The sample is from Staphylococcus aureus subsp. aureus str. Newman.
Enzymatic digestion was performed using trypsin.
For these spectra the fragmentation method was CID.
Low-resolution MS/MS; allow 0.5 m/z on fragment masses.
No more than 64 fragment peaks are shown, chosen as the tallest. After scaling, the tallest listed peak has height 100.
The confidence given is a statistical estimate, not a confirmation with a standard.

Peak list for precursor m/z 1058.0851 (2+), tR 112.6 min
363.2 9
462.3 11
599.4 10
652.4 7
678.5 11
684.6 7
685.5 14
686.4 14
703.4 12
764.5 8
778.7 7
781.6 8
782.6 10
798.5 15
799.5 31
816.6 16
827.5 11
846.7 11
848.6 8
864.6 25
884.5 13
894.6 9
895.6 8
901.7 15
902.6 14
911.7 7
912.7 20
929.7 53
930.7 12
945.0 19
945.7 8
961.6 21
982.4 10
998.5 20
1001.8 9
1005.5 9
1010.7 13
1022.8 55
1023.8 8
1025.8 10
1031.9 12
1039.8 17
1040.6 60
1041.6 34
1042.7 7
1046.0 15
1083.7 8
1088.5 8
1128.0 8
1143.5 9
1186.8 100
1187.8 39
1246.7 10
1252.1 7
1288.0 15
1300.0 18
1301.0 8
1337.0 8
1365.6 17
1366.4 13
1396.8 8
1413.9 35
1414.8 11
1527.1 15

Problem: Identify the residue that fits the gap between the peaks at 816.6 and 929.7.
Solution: Subtraction gives 113.1, which matches the residue mass of leucine or isoleucine (L/I) (113.1).

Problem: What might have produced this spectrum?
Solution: ILSQFLNIKPPSVSEMVGR
Chance of being right: 0.99

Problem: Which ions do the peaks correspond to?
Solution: 1186.8: y11+, 929.7: b8+, 1187.8: y11+ 13C, 1413.9: y13+, 799.5: b7-NH3+, 864.6: y8+, 961.6: y9+, 912.7: b8-NH3+, 1300.0: y12+, 1039.8: b9-H2O+, 816.6: b7+, 798.5: b7-H2O+, 901.7: y16++ or a8+, 685.5: b6-NH3+, 930.7: b8+ 13C, 462.3: y4+, 1414.8: y13+ 13C, 678.5: y6+, 1001.8: y18++, 1301.0: y12+ 13C, 1396.8: y13-NH3+, 911.7: b8-H2O+, 684.6: b6-H2O+

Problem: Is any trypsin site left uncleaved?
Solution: Zero.

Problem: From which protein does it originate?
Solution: Manganese transport regulator (feoA, A0A0H3K6K5), residues 27 to 45.